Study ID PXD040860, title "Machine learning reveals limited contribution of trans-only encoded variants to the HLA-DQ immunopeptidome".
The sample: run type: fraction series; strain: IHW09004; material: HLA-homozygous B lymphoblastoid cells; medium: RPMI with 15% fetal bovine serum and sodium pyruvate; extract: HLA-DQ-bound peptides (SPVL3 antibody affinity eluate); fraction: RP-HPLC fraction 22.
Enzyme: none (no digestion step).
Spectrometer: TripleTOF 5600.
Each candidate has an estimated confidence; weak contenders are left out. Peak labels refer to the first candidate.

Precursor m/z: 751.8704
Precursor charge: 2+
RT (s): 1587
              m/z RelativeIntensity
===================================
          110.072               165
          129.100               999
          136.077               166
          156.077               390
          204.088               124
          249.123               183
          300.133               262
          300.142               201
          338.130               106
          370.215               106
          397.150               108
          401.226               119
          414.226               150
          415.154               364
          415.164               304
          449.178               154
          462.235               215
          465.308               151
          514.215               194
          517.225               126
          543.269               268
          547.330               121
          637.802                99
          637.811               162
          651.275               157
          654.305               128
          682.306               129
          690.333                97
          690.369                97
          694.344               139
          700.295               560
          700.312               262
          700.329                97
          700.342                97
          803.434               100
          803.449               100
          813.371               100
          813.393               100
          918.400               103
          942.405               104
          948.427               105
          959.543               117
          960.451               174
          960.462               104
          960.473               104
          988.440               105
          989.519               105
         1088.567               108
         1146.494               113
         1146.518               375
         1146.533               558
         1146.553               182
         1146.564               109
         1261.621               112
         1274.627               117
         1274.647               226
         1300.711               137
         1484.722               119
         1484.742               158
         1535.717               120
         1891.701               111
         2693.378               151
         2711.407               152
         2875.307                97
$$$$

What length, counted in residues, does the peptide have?
Residue count: 13.

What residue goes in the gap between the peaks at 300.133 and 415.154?
They sit 115.021 apart, and that matches aspartate (D) (residue mass 115.027).

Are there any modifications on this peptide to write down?
None.

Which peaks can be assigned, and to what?
156.08 -> y1; 1146.52 -> y10; 415.15 -> y4; 543.27 -> b5; 700.31 -> y6; 300.13 -> y3; 462.24 -> KGEF internal; 110.07 -> immonium H; 637.81 -> y11(2+); 694.34 -> y12(2+); 682.31 -> y6-H2O; 1274.63 -> y11; 397.15 -> y4-H2O; 1088.57 -> b9; 989.52 -> b8; 960.46 -> y8; 813.39 -> y7; 803.43 -> b7; 690.33 -> b6

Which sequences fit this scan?
DLKGEFIWVDGSH [99%]

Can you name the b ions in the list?
b5, b6, b7, b8 and b9.

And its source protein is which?
Low affinity immunoglobulin epsilon Fc receptor (FCER2, P06734), residues 227 to 239.